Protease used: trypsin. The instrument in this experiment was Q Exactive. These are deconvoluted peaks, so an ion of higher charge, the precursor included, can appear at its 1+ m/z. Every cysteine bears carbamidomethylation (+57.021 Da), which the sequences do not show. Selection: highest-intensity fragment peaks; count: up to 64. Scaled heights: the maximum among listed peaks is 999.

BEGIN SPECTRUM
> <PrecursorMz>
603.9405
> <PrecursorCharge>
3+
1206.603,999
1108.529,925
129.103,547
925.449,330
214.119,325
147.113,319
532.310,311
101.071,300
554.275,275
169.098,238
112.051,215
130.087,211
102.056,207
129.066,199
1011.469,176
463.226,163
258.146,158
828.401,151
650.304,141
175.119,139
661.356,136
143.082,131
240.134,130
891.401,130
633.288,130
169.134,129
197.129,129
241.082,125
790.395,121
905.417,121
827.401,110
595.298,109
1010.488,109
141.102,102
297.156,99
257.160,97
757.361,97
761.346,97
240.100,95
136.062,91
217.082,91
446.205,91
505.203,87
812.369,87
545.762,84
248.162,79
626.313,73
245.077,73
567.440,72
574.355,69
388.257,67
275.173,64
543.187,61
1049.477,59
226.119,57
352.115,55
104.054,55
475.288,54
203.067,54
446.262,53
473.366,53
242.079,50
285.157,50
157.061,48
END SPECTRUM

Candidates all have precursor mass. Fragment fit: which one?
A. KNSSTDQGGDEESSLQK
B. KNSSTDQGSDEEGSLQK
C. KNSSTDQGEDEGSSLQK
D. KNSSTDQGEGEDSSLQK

Option B, KNSSTDQGSDEEGSLQK. For the b and y ions, the match counts are 7 for A, 11 for B, 7 for C and 7 for D.

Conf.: very strong, 99%
Identified fragments: [(101.071, "Q immonium"), (102.056, "E immonium"), (129.103, "y1-H2O"), (130.087, "y1-NH3"), (147.113, "y1"), (226.119, "b2-NH3"), (257.160, "y2-H2O"), (258.146, "y2-NH3"), (275.173, "y2"), (388.257, "y3"), (475.288, "y4"), (532.310, "y5"), (633.288, "b6"), (661.356, "y6"), (761.346, "b7"), (790.395, "y7"), (905.417, "y8"), (1049.477, "y10")]